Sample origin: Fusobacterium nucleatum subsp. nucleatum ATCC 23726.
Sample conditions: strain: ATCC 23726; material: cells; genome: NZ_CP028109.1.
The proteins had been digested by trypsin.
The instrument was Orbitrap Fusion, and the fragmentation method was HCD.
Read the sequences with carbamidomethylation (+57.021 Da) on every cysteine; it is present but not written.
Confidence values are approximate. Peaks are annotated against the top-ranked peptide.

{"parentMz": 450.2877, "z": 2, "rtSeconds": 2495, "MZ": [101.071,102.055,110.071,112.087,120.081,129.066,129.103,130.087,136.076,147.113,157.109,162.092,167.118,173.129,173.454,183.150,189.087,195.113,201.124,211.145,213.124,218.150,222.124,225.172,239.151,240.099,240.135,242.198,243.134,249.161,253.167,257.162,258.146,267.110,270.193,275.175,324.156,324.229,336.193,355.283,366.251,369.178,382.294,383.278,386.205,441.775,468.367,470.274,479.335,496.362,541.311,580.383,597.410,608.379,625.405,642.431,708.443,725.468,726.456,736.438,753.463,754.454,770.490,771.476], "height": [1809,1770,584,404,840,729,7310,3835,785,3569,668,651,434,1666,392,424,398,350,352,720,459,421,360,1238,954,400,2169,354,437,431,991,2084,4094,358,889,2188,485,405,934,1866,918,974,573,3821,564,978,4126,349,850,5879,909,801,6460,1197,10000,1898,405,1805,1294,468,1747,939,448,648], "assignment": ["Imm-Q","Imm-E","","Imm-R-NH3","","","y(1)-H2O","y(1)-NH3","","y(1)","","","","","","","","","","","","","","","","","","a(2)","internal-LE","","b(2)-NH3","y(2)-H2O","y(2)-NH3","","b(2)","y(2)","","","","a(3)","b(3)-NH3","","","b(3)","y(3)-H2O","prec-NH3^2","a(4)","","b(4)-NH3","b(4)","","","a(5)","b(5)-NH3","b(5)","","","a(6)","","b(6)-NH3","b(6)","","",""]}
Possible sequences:
1. RLILEQK [70%]
2. RLIIEQK [25%]
These differ only by I and L, which have the same mass.